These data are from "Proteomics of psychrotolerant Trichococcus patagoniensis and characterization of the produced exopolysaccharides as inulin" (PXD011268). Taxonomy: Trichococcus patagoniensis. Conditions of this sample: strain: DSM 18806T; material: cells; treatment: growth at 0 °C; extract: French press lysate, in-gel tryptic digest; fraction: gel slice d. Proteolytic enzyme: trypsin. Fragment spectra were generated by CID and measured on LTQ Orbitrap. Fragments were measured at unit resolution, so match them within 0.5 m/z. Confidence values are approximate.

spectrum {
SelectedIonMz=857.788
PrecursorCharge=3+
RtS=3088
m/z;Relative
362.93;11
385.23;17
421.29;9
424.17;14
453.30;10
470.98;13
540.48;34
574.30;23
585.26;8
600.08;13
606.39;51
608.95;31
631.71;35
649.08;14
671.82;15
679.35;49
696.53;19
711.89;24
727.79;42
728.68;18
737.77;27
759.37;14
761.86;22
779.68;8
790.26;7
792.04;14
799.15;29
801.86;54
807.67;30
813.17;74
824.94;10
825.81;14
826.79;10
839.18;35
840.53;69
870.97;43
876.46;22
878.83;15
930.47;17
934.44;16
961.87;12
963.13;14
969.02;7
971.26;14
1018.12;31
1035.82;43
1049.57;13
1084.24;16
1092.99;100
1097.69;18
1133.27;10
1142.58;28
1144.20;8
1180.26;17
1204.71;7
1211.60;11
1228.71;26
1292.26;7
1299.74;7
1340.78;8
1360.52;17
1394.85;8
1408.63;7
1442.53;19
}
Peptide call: ADVEKDIYDVLVNQEPIENVIR
Est. probability: 99%
Mods: none
Matched intensity: 37%
Backbone bonds with an ion: 10 of 21
From protein: Sporulation initiation inhibitor protein Soj (C8U37_11312, A0A2T5IIF2)
Position in protein: 54-75
Species: Trichococcus patagoniensis
Precursor neutral mass: 2570.342 Da
Peak labels:
840.53	y7
1097.69	y9 +QE
1211.60	y10 +N
606.39	y10++
761.86	y13++ +VLV
934.44	b8
1049.57	b9 +D
631.71	b11++ +VL
1360.52	b12 +V
737.77	b13++ +N
801.86	b14++ +Q
1035.82	b18++
1092.99	b19++ +N
1142.58	b20++ +V
671.82	b12-H2O++
1084.24	b19-H2O++